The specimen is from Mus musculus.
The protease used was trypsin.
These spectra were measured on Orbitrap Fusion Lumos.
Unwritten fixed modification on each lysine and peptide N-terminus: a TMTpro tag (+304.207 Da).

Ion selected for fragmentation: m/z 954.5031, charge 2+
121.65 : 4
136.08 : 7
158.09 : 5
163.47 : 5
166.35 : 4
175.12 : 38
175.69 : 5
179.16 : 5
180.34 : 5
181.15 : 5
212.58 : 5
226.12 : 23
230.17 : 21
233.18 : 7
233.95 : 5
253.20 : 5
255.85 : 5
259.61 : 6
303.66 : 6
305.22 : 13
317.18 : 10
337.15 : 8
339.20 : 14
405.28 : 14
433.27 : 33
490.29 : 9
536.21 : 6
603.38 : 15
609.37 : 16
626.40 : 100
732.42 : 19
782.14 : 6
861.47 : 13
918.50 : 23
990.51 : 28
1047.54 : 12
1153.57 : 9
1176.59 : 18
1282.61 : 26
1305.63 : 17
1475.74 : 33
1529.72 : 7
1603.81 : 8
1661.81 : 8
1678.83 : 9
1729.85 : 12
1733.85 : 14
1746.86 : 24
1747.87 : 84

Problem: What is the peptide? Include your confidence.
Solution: QGLEEEYEPQLLR
Reliability: confident

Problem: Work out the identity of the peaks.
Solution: imm Y at 136.08; y1-NH3 at 158.09; y1 at 175.12; int. PQ at 226.12; tag ion at 305.22; int. PQL at 339.20; a1 at 405.28; b1 at 433.27; b2 at 490.29; b3 at 603.38; y5-NH3 at 609.37; y5 at 626.40; b4 at 732.42; b5 at 861.47; y7 at 918.50; b6 at 990.51; y8 at 1047.54; b7 at 1153.57; y9 at 1176.59; b8 at 1282.61; y10 at 1305.63; y12 at 1475.74

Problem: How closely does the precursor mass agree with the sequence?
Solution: Calculated m/z: 954.5053; error: -2.3 ppm.

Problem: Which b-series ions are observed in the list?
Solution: b1, b2, b3, b4, b5, b6, b7 and b8.

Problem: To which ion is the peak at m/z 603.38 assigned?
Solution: m/z 603.38 = b3; the first 3 residues (QGL), charge 1+.